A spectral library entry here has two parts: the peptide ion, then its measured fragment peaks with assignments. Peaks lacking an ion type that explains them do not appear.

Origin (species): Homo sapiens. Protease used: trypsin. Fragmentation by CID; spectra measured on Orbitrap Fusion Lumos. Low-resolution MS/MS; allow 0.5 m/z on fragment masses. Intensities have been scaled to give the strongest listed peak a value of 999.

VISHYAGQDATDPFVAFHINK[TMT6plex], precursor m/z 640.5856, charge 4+
376.2 <64>[y1] 473.0 <132>[y10+++]
486.3 <142>[b9++] 490.3 <76>[y2]
521.9 <301>[b10++] 572.3 <230>[b11++ or a5]
602.8 <70>[y8++] 603.5 <128>[y3]
620.9 <360>[b12-H2O++] 630.1 <665>[b12++]
651.3 <999>[y9++] 671.3 <69>[b6]
709.1 <549>[y10++] 740.5 <59>[y4]
759.6 <787>[y11++] 783.2 <173>[y19+++]
795.1 <84>[y12++] 852.7 <139>[y13++]
856.3 <88>[b8] 1042.5 <60>[b10]
1258.7 <86>[b12] 1259.5 <71>[b12 iso1]
How sure: 0.99

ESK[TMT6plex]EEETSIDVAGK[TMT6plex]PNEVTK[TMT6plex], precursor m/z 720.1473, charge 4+
376.2 <129>[y1] 458.9 <156>[y6++]
477.4 <94>[y2] 631.8 <147>[b9++]
637.6 <183>[y7++] 654.8 <793>[b14+++]
665.8 <999>[y8++] 689.4 <212>[b10++]
701.4 <378>[y9++] 729.9 <135>[b11-H2O++]
739.0 <278>[b11++] 751.1 <167>[y10++]
765.6 <351>[b12-H2O++] 774.5 <583>[b12++]
803.0 <89>[b13++] 808.4 <405>[y11++]
865.2 <116>[y12++] 908.7 <180>[y13++]
916.5 <531>[y6] 917.5 <172>[y6 iso1]
981.5 <218>[b14++]
How sure: 0.99

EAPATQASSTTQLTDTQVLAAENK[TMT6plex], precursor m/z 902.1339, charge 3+
376.3 <259>[y1] 473.2 <140>[y2-NH3]
490.3 <664>[y2] 491.3 <141>[y2 iso1]
602.3 <200>[y3-NH3 or y9++] 619.3 <873>[y3]
620.3 <261>[y3 iso1] 651.3 <104>[b7-H2O]
669.3 <101>[b7] 673.3 <165>[y4-NH3]
690.4 <894>[y4] 691.4 <317>[y4 iso1]
756.4 <89>[b8] 757.6 <109>[y12-H2O++]
761.4 <587>[y5] 762.4 <263>[y5 iso1]
843.5 <122>[b9] 857.6 <158>[b17-H2O++ or y6-NH3]
866.6 <154>[b17++] 874.5 <406>[y6]
875.5 <203>[y6 iso1] 916.2 <907>[b18++]
944.5 <98>[b10] 972.8 <739>[b19++]
973.6 <263>[y7] 975.3 <98>[y16++]
1008.3 <999>[b20++] 1018.9 <151>[y17++]
1043.9 <653>[b21++] 1054.3 <104>[y18++]
1108.3 <208>[b22++] 1173.6 <193>[b12]
1174.6 <150>[b12 iso1] 1286.7 <161>[b13]
1287.6 <112>[b13 iso1] 1387.7 <118>[b14]
1388.7 <91>[b14 iso1]
How sure: 0.99

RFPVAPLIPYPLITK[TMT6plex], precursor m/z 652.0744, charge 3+
376.3 <228>[y1] 391.3 <28>[b7++]
400.8 <511>[y5++] 447.6 <145>[b8++]
477.3 <261>[y2] 478.3 <33>[y2 iso1]
496.3 <64>[b9++] 530.9 <999>[y7++]
571.3 <29>[b5] 577.9 <132>[b10++]
590.4 <151>[y3] 683.0 <128>[b12++]
692.5 <47>[y10++] 739.6 <386>[b13++]
790.0 <264>[b14++] 800.5 <167>[y5]
801.5 <35>[y5 iso1] 894.5 <556>[b8]
895.5 <203>[b8 iso1] 1060.7 <127>[y7]
1061.6 <29>[y7 iso1] 1154.7 <154>[b10]
1155.7 <104>[b10 iso1]
How sure: 0.99